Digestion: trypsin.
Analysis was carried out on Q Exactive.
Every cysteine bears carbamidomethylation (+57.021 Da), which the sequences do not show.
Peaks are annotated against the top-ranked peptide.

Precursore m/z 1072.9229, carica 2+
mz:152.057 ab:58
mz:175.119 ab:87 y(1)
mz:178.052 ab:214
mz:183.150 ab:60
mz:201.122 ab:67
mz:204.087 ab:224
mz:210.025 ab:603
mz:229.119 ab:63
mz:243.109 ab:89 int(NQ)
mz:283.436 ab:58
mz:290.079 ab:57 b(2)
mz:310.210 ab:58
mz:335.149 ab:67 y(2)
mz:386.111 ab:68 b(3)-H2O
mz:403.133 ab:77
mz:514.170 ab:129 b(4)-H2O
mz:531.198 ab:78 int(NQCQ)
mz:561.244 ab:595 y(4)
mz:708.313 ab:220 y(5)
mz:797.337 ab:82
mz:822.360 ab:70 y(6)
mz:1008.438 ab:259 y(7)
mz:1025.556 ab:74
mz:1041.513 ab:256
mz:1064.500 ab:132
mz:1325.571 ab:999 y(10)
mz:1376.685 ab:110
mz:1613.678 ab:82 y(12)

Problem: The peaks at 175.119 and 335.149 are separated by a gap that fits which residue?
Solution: Here the gap is 160.030, a match for cysteine (C) with carbamidomethylation with its residue mass of 160.031.

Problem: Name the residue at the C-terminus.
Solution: R, arginine.

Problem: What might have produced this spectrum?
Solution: {"ECNQCQPGYWNFPECR": "99%"}

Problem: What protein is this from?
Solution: Laminin subunit beta-1 (LanB1, P11046), residues 866 to 881.

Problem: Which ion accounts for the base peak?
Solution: The identity of the m/z 1325.571 peak is y(10): the last 10 residues (PGYWNFPECR), charge 1+.

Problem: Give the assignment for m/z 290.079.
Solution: m/z 290.079 = b(2); the first 2 residues (EC), charge 1+.